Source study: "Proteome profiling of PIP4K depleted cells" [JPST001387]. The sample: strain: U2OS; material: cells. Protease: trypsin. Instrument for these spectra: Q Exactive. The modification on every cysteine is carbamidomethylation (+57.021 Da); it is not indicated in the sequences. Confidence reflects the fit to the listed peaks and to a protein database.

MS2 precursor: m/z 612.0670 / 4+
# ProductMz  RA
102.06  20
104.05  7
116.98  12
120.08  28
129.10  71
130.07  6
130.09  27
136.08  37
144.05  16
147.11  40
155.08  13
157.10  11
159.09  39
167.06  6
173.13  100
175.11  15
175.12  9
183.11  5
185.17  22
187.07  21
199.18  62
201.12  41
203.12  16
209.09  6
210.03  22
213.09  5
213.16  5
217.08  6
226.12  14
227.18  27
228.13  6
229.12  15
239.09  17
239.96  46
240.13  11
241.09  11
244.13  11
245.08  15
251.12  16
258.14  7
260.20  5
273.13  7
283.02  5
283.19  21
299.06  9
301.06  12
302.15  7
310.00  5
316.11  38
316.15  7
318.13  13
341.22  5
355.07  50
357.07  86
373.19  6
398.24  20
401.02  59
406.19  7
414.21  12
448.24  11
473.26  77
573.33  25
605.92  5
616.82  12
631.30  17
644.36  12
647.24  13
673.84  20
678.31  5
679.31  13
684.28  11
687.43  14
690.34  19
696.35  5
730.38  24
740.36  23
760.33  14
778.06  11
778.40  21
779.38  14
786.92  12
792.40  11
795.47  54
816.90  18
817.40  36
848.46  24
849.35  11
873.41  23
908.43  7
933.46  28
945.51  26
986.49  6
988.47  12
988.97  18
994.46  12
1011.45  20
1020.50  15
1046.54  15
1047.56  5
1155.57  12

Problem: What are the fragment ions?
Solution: 147.11 y1, 448.24 y4, 690.34 y6, 933.46 y8, 1046.54 y9, 616.82 y10²⁺, 673.84 y11²⁺, 730.38 y12²⁺, 786.92 y13²⁺, 988.47 y16²⁺, 740.36 y18³⁺, 778.06 y19³⁺, 227.18 b2, 873.41 b7, 986.49 b8, 129.10 y1-H2O, 130.09 y1-NH3, 258.14 y2-H2O, 778.40 y13-NH3²⁺, 199.18 a2, 341.22 internal IIN, 414.21 internal INW, 102.06 Imm-E, 159.09 Imm-W, 988.97 y16²⁺ M+1

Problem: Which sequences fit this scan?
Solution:
1. ILDKCNEIINWLDKNQTAEK 0.99

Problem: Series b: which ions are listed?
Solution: b2, b7 and b8.

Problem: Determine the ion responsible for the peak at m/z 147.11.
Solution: It is y1 at m/z 147.11: the last residue (K), charge 1+.

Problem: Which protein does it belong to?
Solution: Heat shock cognate 71 kDa protein (HSPA8, P11142), residues 570 to 589.